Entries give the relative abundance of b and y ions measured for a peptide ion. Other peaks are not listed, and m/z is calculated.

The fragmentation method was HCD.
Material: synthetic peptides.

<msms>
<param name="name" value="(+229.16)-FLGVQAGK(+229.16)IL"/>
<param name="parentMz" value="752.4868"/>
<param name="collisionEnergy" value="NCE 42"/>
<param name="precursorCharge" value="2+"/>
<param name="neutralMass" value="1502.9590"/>
<x>1127.735 1014.651 957.629 902.530 858.561 845.508 774.471 730.502 686.939 659.465 646.413 630.397 602.444 547.344 490.323 377.239</x>
<RelativeIntensity>9 16 5 9 17 14 31 25 3 26 35 23 10 61 40 100</RelativeIntensity>
<ion>"y9" "y8" "y7" "b7" "y6" "b6" "b5" "y5" "b9^2+" "y4" "b4" "b8^2+" "y3" "b3" "b2" "b1"</ion>
</msms>

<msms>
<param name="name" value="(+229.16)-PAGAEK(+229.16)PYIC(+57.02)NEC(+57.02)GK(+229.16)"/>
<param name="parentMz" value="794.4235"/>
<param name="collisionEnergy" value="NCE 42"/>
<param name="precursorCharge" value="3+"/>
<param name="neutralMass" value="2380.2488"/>
<x>1369.644 1272.591 1109.528 1012.619 996.444 863.955 836.413 722.370 693.413 655.361 636.871 593.328 555.340 526.319 506.813 455.282 433.297 398.260 376.276 327.223</x>
<RelativeIntensity>39 6 23 16 68 9 34 37 26 99 70 100 15 55 78 57 91 65 51 8</RelativeIntensity>
<ion>"y9" "y8" "y7" "b6" "y6" "y10^2+" "y5" "y4" "b9^2+" "b5" "b8^2+" "y3" "b7^2+" "b4" "b6^2+" "b3" "y2" "b2" "y1" "b1"</ion>
</msms>

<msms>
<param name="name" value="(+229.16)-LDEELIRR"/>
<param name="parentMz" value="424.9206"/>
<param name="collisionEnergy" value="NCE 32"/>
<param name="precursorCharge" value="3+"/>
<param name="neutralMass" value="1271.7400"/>
<x>942.535 930.500 829.450 716.366 587.324 557.388 549.821 465.754 458.281 444.304 408.240 343.719 343.254 331.220 279.198 222.656 175.119 166.114</x>
<RelativeIntensity>4 2 16 66 72 3 21 12 90 5 100 50 13 3 73 4 64 2</RelativeIntensity>
<ion>"b6" "y7" "b5" "b4" "b3" "y4" "b7^2+" "y7^2+" "b2" "y3" "y6^2+" "y5^2+" "b1" "y2" "y4^2+" "y3^2+" "y1" "y2^2+"</ion>
</msms>

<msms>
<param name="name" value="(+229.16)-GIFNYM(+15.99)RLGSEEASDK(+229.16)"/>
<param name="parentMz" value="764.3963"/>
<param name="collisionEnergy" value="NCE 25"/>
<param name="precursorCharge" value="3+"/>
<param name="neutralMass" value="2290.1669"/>
<x>958.456 946.456 821.908 778.414 757.387 649.372 578.335 564.297 376.276</x>
<RelativeIntensity>100 17 33 17 17 33 17 17 100</RelativeIntensity>
<ion>"b15^2+" "y14^2+" "b12^2+" "y5" "b11^2+" "y4" "y3" "b7^2+" "y1"</ion>
</msms>

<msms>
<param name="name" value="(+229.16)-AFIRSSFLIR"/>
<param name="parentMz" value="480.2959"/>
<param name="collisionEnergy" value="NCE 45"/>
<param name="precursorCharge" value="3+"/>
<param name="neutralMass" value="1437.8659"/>
<x>1038.593 891.525 722.420 635.388 576.342 569.840 561.360 548.355 519.800 496.306 448.276 446.266 439.764 402.750 401.287 359.234 301.207 288.203 175.119</x>
<RelativeIntensity>3 2 27 15 2 2 17 12 12 2 81 18 2 4 16 10 78 13 100</RelativeIntensity>
<ion>"b7" "b6" "y6" "y5" "b8^2+" "y9^2+" "b3" "y4" "b7^2+" "y8^2+" "b2" "b6^2+" "y7^2+" "b5^2+" "y3" "b4^2+" "b1" "y2" "y1"</ion>
</msms>